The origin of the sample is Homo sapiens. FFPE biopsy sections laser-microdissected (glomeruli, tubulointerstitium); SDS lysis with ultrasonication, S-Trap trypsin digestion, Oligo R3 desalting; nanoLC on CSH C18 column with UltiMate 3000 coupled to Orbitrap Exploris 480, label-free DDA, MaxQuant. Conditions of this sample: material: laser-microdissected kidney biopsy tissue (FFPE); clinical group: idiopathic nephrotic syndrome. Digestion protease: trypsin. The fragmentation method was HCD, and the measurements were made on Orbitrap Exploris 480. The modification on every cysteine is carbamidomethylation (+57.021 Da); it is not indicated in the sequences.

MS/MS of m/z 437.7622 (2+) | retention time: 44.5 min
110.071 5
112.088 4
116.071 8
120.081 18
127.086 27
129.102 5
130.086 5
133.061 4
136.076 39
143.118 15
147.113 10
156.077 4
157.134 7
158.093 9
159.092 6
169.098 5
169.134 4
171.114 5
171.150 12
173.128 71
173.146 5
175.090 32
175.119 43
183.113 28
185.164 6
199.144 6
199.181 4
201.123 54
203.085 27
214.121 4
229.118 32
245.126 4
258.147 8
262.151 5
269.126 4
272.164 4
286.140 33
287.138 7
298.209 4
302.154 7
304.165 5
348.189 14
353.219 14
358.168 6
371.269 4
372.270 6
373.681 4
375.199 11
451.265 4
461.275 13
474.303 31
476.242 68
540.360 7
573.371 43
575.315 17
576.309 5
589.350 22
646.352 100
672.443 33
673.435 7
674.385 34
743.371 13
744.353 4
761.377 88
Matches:
* AMVVVLSR (confidence 0.98)
Theoretical neutral mass: 873.5106 Da
Explained intensity: 21%
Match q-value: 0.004
Source protein: Very long-chain specific acyl-CoA dehydrogenase, mitochondrial (ACADVL, P49748)
Taxon: Homo sapiens
Precursor neutral mass: 873.510 Da
Stretches of unproven order: A1-M2, V5-L6
Fragment matches: 175.119 (y1), 262.151 (y2), 474.303 (y4), 573.371 (y5), 672.443 (y6), 203.085 (b2), 302.154 (b3), 158.093 (y1-NH3), 245.126 (y2-NH3), 175.090 (a2), 112.088 (R-NH3 immonium)